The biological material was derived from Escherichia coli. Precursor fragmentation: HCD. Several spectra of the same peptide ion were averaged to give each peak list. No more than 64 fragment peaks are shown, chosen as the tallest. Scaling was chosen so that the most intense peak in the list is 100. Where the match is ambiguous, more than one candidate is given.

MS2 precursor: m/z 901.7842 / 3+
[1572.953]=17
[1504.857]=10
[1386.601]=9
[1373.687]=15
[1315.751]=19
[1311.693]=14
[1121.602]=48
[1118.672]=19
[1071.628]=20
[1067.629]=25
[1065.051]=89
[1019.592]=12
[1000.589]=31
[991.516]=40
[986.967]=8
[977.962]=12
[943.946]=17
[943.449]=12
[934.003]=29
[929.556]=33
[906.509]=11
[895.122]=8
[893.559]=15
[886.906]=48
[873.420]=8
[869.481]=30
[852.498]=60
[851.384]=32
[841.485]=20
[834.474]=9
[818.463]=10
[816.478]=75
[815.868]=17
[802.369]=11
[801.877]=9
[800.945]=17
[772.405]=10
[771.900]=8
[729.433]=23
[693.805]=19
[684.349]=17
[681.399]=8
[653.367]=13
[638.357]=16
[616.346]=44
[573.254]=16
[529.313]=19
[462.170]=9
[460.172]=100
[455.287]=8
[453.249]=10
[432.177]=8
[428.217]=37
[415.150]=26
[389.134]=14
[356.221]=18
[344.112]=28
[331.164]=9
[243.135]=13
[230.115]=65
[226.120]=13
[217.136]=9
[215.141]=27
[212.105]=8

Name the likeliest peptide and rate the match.
CLAACIFDEHREPFAAISISGPISR, 99%

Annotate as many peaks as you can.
[(1065.051, "y_19++"), (1121.602, "y_20++"), (616.346, "y_6"), (991.516, "y_18++"), (929.556, "y_9"), (1000.589, "y_10"), (869.481, "y_16++"), (934.003, "y_17++"), (729.433, "y_7"), (1071.628, "y_11"), (529.313, "y_5"), (1315.751, "y_13"), (800.945, "y_15++")]

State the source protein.
Transcriptional repressor IclR (iclR, P16528), residues 222 to 246.

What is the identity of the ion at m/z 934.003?
The identity of the m/z 934.003 peak is y_17++: the last 17 residues (EHREPFAAISISGPISR), charge 2+.

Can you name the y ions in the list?
y5, y6, y7, y9, y10, y11, y13, y15, y16, y17, y18, y19 and y20.